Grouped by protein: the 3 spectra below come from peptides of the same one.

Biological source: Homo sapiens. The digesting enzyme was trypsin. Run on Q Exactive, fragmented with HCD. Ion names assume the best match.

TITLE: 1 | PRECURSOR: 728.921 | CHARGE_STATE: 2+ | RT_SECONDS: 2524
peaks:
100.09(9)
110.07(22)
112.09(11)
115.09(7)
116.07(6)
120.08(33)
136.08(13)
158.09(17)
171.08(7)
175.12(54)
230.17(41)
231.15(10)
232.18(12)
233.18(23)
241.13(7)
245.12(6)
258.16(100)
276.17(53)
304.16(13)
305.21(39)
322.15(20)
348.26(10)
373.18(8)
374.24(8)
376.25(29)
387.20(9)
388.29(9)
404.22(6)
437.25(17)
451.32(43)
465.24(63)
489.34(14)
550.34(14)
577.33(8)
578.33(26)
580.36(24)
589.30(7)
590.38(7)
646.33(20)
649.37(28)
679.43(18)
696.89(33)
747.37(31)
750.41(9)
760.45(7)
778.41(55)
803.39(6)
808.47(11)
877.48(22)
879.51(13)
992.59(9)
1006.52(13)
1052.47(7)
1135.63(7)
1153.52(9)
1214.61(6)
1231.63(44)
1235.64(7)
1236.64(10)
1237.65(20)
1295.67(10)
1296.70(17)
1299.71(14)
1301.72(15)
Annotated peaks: 451.32 is y1 +K[+304.2071] | 580.36 is y2 +E | 679.43 is y3 +V | 808.47 is y4 +E | 879.51 is y5 +A | 992.59 is y6 +I | 465.24 is b1 +[+304.2071]-C[+57.0215] | 578.33 is b2 +I | 649.37 is b3 +A | 778.41 is b4 +E | 877.48 is b5 +V | 1006.52 is b6 +E | 437.25 is a1 | 550.34 is a2 | 305.21 is whole tag
Ranking:
- [+304.2071]-C[+57.0215]IAEVEK[+304.2071] (99%)

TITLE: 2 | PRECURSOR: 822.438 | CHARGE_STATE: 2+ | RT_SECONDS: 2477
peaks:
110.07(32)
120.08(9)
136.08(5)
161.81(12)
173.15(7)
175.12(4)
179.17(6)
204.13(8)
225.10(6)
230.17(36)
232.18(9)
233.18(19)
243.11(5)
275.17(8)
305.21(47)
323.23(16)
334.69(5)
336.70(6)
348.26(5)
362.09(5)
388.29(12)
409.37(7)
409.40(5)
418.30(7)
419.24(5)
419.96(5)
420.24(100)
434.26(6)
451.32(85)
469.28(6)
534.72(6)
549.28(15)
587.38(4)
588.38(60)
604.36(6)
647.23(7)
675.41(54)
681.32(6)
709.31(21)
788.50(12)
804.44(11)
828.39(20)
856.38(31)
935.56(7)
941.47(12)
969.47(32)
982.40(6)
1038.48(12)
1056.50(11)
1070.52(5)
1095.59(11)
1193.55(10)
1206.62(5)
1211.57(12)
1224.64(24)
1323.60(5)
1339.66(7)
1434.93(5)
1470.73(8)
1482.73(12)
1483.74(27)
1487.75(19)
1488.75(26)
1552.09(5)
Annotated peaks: 451.32 is y1 +K[+304.2071] | 588.38 is y2 +H | 675.41 is y3 +S | 788.50 is y4 +L | 935.56 is y5 +F | 1095.59 is y6 +C[+57.0215] | 1224.64 is y7 +E | 420.24 is b1 +[+304.2071]-N[+0.9840] | 549.28 is b2 +E | 709.31 is b3 +C[+57.0215] | 856.38 is b4 +F | 969.47 is b5 +L | 1056.50 is b6 +S | 1193.55 is b7 +H | 1206.62 is y7-H2O | 1038.48 is b6-H2O | 681.32 is a3 | 828.39 is a4 | 941.47 is a5 | 225.10 is internal SH | 110.07 is imm H | 120.08 is imm F | 305.21 is whole tag
Ranking:
- [+304.2071]-N[+0.9840]EC[+57.0215]FLSHK[+304.2071] (99%)

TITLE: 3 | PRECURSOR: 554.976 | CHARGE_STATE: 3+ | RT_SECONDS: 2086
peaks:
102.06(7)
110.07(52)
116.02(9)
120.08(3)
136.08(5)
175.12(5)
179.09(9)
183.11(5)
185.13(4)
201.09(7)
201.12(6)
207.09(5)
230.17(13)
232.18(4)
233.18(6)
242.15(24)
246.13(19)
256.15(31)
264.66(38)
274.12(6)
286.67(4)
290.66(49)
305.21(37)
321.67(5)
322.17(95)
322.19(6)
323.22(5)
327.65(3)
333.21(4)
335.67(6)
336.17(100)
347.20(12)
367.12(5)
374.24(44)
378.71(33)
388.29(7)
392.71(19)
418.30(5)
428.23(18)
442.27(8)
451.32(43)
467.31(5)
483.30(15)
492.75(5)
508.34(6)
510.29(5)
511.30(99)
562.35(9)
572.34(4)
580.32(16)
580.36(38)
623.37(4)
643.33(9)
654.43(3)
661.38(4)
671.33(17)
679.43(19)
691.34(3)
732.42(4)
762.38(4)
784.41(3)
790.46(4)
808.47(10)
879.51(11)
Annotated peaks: 451.32 is y1 +K[+304.2071] | 580.36 is y2 +E | 679.43 is y3 +V | 808.47 is y4 +E | 879.51 is y5 +A | 374.24 is b1 +[+304.2071]-S[-18.0106] | 511.30 is b2 +H | 256.15 is b2++ | 671.33 is b3 +C[+57.0215] | 336.17 is b3++ | 784.41 is b4 +I | 392.71 is b4++ | 428.23 is b5++ +A | 492.75 is b6++ +E | 562.35 is y2-H2O | 790.46 is y4-H2O | 483.30 is a2 | 643.33 is a3 | 185.13 is internal IA | 201.09 is internal AE | 246.13 is internal C[+57.0215]I-CO | 274.12 is internal C[+57.0215]I | 102.06 is imm E | 110.07 is imm H | 305.21 is whole tag
Ranking:
- [+304.2071]-S[-18.0106]HC[+57.0215]IAEVEK[+304.2071] (90%)

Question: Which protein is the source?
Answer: Albumin (ALB, P02769, Bos taurus).

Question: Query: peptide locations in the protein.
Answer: NECFLSHK (123-130), SHCIAEVEK (310-318), CIAEVEK (312-318).

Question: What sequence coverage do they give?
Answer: Coverage 3% (17/607 residues).